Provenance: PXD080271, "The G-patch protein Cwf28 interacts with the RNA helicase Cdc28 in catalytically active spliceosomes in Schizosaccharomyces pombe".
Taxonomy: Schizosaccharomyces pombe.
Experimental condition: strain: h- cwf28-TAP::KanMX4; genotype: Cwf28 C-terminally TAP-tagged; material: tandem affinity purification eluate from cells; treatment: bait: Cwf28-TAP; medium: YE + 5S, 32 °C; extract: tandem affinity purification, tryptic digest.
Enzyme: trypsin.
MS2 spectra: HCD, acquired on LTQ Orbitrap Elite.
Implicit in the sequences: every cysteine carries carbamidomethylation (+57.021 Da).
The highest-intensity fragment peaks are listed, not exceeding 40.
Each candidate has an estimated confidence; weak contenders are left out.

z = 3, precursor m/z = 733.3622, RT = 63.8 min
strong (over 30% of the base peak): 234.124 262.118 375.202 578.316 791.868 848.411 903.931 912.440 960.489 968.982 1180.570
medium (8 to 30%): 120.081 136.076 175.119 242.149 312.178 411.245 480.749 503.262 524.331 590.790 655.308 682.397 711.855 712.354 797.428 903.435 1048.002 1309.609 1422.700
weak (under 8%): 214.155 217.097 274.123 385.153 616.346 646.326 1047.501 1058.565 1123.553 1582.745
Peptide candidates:
1) NFIQLCLEGYYDGTIVHR | 0.99
Modified residues: only the fixed ones; Molecular formula: C99H148N26O29S; Backbone bonds with an ion: 15 of 17; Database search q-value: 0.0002; Source protein: Peptidylprolyl isomerase cyp7 (cyp7, O42941); Taxon: Schizosaccharomyces pombe; Neutral mass: 2197.065 Da
Assignments:
- 175.119: y1
- 312.178: y2
- 411.245: y3
- 524.331: y4
- 682.397: y6
- 797.428: y7
- 960.489: y8
- 480.749: y8++
- 1123.553: y9
- 1180.570: y10
- 590.790: y10++
- 1309.609: y11
- 655.308: y11++
- 1422.700: y12
- 711.855: y12++
- 1582.745: y13
- 791.868: y13++
- 848.411: y14++
- 912.440: y15++
- 968.982: y16++
- 646.326: y16+++
- 262.118: b2
- 375.202: b3
- 503.262: b4
- 616.346: b5
- 903.435: y15-H2O++
- 903.931: y15-NH3++
- 234.124: a2
- 214.155: int(IQ-CO)
- 242.149: int(IQ)
- 274.123: int(LC)
- 120.081: F immonium
- 136.076: Y immonium
- 712.354: y12++ 13C